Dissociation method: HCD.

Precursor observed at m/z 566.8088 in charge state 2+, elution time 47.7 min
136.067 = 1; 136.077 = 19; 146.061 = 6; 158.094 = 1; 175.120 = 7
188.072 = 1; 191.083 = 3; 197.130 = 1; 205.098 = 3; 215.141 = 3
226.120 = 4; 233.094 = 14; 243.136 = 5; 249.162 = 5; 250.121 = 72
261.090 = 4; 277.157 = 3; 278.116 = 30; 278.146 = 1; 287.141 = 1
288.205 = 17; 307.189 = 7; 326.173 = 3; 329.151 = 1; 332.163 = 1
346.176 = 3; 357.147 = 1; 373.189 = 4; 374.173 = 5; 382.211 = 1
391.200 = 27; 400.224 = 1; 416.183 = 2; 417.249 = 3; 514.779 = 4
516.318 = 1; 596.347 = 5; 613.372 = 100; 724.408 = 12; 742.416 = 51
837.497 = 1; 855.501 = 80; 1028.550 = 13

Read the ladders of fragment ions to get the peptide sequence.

A precursor at m/z 566.8088 with charge 2+ means a neutral mass of 1131.603 Da.

y ladder, starting at 19.018 for water plus a proton, read from the C-terminus:
y1 175.120: +156.102 = R
y2 288.205: +113.085 = L/I
y3 417.249: +129.044 = E
y4 516.318: +99.069 = V
y5 613.372: +97.054 = P
y6 742.416: +129.044 = E
y7 855.501: +113.085 = L/I
End of the y ladder to MH+: 277.11 = a mass that would fit N + Y

Series: b; read from: N-terminus; start: a proton (1.007):
b2 278.116: +277.109 = a mass that would fit N + Y
b3 391.200: +113.084 = L/I

These steps get as far as <gap 277.109>LEPVELR, leaving the gaps open. Mass does not tell L from I, so L stands for either.

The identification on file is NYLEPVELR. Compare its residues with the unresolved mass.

NY accounts for the 277.109 gap (calc. 277.106).
Its calculated mass is 1131.592 Da, and the precursor gives 1131.603.

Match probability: 99%
Matched peaks: 136.077 is immonium Y, 158.094 is y1-NH3+, 175.120 is y1+, 197.130 is int. PV, 215.141 is int. LE-CO, 243.136 is int. LE, 249.162 is int. YL-CO, 250.121 is a2+, 261.090 is b2-NH3+, 277.157 is int. YL, 278.116 is b2+, 288.205 is y2+, 307.189 is y5++, 326.173 is int. EPV, 373.189 is b3-H2O+, 374.173 is b3-NH3+, 391.200 is b3+, 400.224 is y3-NH3+, 417.249 is y3+, 516.318 is y4+, 596.347 is y5-NH3+, 613.372 is y5+, 724.408 is y6-H2O+, 742.416 is y6+, 837.497 is y7-H2O+, 855.501 is y7+